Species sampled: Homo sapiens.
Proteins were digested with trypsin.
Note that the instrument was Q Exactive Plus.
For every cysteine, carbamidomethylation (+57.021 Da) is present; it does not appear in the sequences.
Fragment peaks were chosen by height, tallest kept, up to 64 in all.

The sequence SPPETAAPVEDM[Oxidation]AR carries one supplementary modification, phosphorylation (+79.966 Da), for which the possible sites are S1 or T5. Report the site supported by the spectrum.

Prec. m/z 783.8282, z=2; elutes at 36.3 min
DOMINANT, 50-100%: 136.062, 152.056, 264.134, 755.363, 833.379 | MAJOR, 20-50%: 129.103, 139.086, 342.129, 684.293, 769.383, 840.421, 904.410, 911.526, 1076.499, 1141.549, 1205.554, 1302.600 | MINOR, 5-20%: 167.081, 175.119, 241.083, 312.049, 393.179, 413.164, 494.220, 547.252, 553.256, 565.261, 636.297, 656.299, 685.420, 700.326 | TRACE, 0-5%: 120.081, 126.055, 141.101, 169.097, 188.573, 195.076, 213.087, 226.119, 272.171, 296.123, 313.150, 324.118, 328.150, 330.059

The answer is S1, corresponding to S[Phospho]PPETAAPVEDM[Oxidation]AR. What is seen for y13^2 at 700.326, y11 at 1205.554 and y12 at 1302.600 fits S1 and does not fit T5.

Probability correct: 99%
Peak identities:
b2-H3PO4: 167.081
y1: 175.119
b3-H3PO4: 264.134
internal PET: 328.150
b4-H3PO4: 393.179
b5-H3PO4: 494.220
b6-H3PO4: 565.261
b7-H3PO4: 636.297
y13^2: 700.326
y7-CH4SO: 769.383
y7: 833.379
y8-CH4SO: 840.421
y8: 904.410
y10: 1076.499
y11-CH4SO: 1141.549
y11: 1205.554
y12: 1302.600